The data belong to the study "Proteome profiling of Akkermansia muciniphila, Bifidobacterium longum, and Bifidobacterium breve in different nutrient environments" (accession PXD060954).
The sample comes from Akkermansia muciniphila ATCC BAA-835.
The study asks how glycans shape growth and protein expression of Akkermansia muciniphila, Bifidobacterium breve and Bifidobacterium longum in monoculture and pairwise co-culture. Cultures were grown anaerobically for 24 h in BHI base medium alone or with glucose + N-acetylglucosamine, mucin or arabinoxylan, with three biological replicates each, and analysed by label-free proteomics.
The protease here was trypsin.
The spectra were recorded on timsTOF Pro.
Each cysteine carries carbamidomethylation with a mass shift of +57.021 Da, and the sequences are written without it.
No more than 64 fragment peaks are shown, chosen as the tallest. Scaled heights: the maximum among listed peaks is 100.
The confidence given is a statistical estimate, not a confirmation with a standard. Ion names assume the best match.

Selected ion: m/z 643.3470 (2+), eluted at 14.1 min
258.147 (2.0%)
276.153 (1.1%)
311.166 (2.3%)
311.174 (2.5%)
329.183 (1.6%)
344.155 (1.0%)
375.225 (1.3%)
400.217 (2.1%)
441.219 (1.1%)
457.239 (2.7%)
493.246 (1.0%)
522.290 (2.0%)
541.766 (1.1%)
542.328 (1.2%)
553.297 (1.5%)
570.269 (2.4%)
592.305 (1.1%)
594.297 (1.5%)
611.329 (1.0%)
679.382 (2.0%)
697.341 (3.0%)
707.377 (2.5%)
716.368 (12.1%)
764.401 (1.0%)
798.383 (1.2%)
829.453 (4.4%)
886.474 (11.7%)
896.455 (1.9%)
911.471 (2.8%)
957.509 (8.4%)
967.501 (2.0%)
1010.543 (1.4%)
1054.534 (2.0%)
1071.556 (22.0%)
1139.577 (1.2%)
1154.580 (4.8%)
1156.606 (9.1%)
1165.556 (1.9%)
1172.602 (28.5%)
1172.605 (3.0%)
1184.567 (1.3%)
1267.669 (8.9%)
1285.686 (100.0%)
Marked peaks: 276.153 y2 | 375.225 y3 | 522.290 y4 | 716.368 y6 | 829.453 y7 | 886.474 y8 | 957.509 y9 | 1071.556 y10 | 1172.605 y11 | 329.183 b3 | 400.217 b4 | 457.239 b5 | 707.377 b7 | 764.401 b8 | 911.471 b9 | 1010.543 b10 | 1139.577 b11 | 258.147 y2-H2O | 1054.534 y10-NH3 | 1154.580 y11-H2O | 311.174 b3-H2O | 553.297 b6-NH3 | 679.382 a7 | 1285.686 precursor | 344.155 int TNAG | 441.219 int HGFV
Best match: ITNAGLHGFVEK [firm, 99%]
Modifications: none
Chemical formula: C58H92N16O17
Share of listed intensity explained: 74%
Bonds covered: 11 of 11
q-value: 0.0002
Protein match: Sec translocon accessory complex subunit YajC (Amuc_0275, B2UMR1)
Position in protein: 71-82
Species: Akkermansia muciniphila
Observed mass: 1284.679 Da
Specificity: one end was not made by the enzyme